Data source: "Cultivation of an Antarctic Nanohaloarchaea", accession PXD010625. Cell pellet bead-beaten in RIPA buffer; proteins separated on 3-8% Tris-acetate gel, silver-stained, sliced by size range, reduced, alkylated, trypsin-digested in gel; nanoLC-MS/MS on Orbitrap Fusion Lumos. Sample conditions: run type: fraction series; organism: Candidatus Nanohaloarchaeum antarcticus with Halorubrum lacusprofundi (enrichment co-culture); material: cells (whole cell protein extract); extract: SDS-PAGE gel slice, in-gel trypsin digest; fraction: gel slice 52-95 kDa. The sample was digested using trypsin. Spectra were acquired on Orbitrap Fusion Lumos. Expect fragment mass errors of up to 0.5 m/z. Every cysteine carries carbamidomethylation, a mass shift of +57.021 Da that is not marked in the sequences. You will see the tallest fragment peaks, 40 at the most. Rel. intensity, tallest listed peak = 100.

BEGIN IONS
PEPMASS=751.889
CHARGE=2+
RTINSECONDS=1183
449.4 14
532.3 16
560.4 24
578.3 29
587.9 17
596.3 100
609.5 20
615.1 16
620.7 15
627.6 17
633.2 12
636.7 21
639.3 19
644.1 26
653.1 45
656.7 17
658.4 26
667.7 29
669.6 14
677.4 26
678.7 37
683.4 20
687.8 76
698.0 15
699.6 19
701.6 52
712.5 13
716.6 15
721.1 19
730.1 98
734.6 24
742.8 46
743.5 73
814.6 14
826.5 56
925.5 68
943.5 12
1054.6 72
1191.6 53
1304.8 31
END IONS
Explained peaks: y10²⁺ at 596.3, y9 at 1054.6, y8 at 925.5, y7 at 826.5, y10 at 1191.6, y12²⁺ at 701.6, precursor-H2O²⁺ at 742.8, y11²⁺ at 653.1, y11 at 1304.8, b5 at 578.3, b6 at 677.4, y5 or b5-H2O at 560.4, b10²⁺ at 615.1, b4 at 449.4, b7 at 814.6, b8 at 943.5
Putative peptide: TPLHEVHEERGAK - 0.99
Mods: none | Chemical formula: C64H103N21O21 | Monoisotopic mass: 1501.7637 Da | Backbone bonds with an ion: 9 of 12 | Measured neutral mass: 1501.763 Da | Stretches of unproven order: E9-R10, G11-K13